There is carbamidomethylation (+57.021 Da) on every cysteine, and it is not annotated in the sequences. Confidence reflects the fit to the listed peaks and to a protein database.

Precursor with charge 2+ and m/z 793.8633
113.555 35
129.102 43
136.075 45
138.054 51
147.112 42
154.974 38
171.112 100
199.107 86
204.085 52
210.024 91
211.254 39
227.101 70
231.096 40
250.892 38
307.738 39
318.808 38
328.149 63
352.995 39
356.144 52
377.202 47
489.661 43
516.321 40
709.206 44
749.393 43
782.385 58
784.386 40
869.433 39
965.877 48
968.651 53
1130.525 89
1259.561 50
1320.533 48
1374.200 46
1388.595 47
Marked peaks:
  147.112 y1 +K
  377.202 y3 +TE
  782.385 y6 +YEI
  1130.525 y10
  1259.561 y11 +E
  1388.595 y12 +E
  199.107 b2 +TP
  328.149 b3 +E
  129.102 y1-H2O
  171.112 a2
  356.144 int(PEE)
  136.075 Imm-Y
Likeliest peptide: TPEEGGYAYEITEK (prob. 0.90)
Elemental formula: C70H103N15O27
Calculated monoisotopic mass: 1585.7148 Da
Mass error: -1.7 ppm
Share of listed intensity explained: 42%
Cleavages seen: 6 of 13
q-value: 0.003

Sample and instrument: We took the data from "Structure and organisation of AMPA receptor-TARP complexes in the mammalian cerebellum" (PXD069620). Material from Sus scrofa domesticus was analysed. Recorded for this sample: material: cerebellar synaptosome AMPA receptor complexes; treatment: GluA4 nanobody (Nb74) pull-down. The digesting enzyme was trypsin. Which instrument and fragmentation? Q Exactive Plus and HCD.